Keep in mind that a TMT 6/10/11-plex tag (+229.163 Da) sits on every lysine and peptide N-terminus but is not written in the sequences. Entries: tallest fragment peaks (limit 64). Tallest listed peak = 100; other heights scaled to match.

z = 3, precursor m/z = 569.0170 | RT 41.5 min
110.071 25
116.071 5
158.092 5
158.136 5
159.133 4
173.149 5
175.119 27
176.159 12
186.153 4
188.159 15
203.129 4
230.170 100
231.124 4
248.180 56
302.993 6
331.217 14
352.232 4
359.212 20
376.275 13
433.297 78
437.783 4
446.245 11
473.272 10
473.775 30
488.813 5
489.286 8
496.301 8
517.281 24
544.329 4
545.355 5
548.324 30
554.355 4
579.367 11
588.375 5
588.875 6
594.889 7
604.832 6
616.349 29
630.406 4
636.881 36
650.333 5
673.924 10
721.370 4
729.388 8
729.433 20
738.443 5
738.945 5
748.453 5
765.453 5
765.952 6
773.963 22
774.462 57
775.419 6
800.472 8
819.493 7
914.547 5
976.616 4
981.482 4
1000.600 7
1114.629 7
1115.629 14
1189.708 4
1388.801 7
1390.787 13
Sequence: ESAVIAKDGK
Probability correct: 0.99
Also possible: none close
Formula: C67[13C]12H136N15[15N]3O22; Monoisotopic mass: 1704.0390 Da; Matched intensity: 49%; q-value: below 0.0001; Protein: Myosin-binding protein C, slow-type (MYBPC1, A0A3Q2L3W6); Position in protein: 1041-1050; Organism: Equus caballus; Observed mass: 1704.029 Da; Residues the ladder does not order: none
Fragment assignments:
tag ion: 230.170
a1: 331.217
b1: 359.212
y1: 376.275
y2: 433.297
b2: 446.245
y5^2: 488.813
a3: 489.286
b3: 517.281
AKD internal: 544.329
y6^2: 545.355
y3: 548.324
b7^2: 579.367
y7^2: 594.889
b4: 616.349
y8^2: 630.406
b8^2: 636.881
y9^2: 673.924
b5: 729.433
b6: 800.472
y5: 976.616

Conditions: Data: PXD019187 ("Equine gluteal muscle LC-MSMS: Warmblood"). Sample from Equus caballus. Experimental condition: strain: Warmblood; material: gluteus medius muscle; mixed groups: myofibrillar myopathy and control horses in one TMT10 set; extract: RIPA buffer protein extract, tryptic peptides. Protease for the digest: trypsin. Spectrometer: Q Exactive HF.